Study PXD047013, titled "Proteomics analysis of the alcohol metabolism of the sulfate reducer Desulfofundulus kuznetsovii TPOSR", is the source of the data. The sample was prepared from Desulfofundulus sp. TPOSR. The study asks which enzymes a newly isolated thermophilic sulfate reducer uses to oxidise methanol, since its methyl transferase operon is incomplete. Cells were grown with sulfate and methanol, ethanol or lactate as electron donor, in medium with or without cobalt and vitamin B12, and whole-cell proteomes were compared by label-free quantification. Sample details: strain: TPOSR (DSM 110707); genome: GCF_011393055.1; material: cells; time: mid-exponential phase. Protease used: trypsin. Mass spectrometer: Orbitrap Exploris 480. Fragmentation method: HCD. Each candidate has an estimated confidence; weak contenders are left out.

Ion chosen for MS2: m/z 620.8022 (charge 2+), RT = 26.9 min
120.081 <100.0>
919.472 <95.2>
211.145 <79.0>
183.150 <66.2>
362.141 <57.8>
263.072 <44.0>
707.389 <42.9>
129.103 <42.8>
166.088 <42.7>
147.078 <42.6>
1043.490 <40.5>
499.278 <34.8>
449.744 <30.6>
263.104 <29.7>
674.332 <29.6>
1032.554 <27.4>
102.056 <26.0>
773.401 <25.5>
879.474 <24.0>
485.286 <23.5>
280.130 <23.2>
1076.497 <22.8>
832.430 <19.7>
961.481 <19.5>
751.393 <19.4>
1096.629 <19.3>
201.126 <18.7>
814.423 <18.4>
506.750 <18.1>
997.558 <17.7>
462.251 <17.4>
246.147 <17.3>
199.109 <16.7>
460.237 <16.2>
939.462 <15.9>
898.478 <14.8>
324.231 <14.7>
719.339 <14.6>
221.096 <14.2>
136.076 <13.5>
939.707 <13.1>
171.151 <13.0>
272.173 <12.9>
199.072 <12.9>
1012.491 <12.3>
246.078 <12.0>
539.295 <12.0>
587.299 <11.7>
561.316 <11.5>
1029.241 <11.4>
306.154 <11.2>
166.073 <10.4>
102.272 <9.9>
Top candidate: M(ox)DVQKTLENF
Confidence: near certain
PTMs: oxidation on M1
Chemical formula: C53H85N13O19S
Theoretical neutral mass: 1239.5805 Da
Share of listed intensity explained: 32%
Bond coverage: 7 of 9
Protein match: Alkylhydroperoxidase AhpD family core domain-containing protein (SAMN02745219_02381, A0A1M6INU3)
Protein positions: 1-10
Neutral mass: 1239.590 Da
Specificity: one end was not made by the enzyme
Matched peaks: imm(E) (102.056), imm(F) (120.081), y1 (166.088), b2-64 (199.072), b2 (263.072), y2-17 (263.104), y2 (280.130), b3 (362.141), b6 (719.339), y6 (751.393), b7-18 (814.423), b7 (832.430), y7 (879.474), b8 (961.481)